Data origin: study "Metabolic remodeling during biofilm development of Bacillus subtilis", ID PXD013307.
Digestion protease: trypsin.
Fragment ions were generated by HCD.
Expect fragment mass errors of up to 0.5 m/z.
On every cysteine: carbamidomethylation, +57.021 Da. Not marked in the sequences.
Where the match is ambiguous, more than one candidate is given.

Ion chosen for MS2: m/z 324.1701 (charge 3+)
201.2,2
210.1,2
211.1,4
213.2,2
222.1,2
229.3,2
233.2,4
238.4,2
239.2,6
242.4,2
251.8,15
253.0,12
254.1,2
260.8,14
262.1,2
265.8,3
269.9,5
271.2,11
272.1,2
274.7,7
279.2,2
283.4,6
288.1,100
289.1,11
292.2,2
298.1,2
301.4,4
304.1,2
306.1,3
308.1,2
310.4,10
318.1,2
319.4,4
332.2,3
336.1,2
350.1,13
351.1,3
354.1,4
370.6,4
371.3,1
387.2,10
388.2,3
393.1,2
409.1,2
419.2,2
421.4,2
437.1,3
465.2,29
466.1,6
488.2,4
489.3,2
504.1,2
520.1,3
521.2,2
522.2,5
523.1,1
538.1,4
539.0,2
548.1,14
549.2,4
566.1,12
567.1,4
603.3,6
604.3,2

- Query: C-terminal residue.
  Arginine, i.e. R.

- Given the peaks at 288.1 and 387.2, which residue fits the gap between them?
  The gap equals 99.1 and corresponds to valine (V), which has a residue mass of 99.1.

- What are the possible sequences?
  ETHDTVIR
Certainty: 99%

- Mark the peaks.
  271.2: y(2)-NH3, 288.1: y(2), 350.1: b(3)-H2O, 351.1: b(3)-H2O M+1, 387.2: y(3), 388.2: y(3) M+1, 465.2: b(4)-H2O, 466.1: b(4)-H2O M+1, 488.2: y(4), 566.1: b(5)-H2O, 567.1: b(5)-H2O M+1, 603.3: y(5), 604.3: y(5) M+1